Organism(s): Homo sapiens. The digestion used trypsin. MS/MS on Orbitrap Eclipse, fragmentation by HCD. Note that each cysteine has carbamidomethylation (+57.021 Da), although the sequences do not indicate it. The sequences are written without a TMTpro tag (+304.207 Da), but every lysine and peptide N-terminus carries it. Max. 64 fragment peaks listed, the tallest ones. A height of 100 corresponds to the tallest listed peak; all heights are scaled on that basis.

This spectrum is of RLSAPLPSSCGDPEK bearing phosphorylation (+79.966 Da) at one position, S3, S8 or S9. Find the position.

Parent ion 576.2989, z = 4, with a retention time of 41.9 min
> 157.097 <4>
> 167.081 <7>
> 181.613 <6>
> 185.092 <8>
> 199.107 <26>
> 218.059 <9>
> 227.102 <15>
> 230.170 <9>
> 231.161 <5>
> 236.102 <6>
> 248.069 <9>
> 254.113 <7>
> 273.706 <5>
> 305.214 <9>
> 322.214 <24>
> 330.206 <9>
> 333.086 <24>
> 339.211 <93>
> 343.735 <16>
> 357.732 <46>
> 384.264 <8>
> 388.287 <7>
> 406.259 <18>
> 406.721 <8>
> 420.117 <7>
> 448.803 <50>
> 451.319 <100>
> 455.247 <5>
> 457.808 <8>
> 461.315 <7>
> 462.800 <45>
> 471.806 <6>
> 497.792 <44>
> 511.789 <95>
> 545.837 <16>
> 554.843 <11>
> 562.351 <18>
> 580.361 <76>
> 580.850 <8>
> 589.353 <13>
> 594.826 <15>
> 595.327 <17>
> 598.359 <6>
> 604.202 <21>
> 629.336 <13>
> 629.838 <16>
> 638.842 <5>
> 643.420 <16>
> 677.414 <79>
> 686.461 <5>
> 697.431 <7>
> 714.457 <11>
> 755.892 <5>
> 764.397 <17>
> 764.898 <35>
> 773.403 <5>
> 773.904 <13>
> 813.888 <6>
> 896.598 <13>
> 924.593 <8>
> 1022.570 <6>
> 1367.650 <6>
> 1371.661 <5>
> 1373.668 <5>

RLS(+79.97)APLPSSCGDPEK, modified at S3. Looking at b(4)++ at 406.721, b(6)++ at 511.789 and b(6)+ at 1022.570, the match is with S3, not with S8. Putting the modification on S3 matches b(4)++ at 406.721, b(6)++ at 511.789 and b(6)+ at 1022.570; putting it on S9 does not.

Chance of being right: 0.99
Labelled peaks: 157.10 (PS-CO internal), 167.08 (PS-H2O internal), 185.09 (PS internal), 199.11 (PE-CO internal), 218.06 (CG internal), 227.10 (PE internal), 231.16 (b(1)++), 248.07 (SC internal), 305.21 (tag ion), 322.21 (b(3)-H3PO4++), 330.21 (y(3)-H2O++), 333.09 (CGD internal), 339.21 (y(3)++), 357.73 (b(4)-H3PO4++), 406.26 (b(5)-H3PO4++), 406.72 (b(4)++), 420.12 (SCGD internal), 451.32 (y(1)+), 455.25 (b(5)++), 461.32 (b(1)+), 462.80 (b(6)-H3PO4++), 511.79 (b(6)++), 554.84 (b(8)-H3PO4++), 562.35 (y(2)-H2O+), 580.36 (y(2)+), 594.83 (b(8)-H2O++), 595.33 (b(8)-H2O++ M+1), 598.36 (b(9)-H3PO4++), 604.20 (PSSCGD internal), 643.42 (b(3)-H3PO4+), 677.41 (y(3)+), 714.46 (b(4)-H3PO4+), 764.40 (b(12)-H3PO4++), 924.59 (b(6)-H3PO4+), 1022.57 (b(6)+)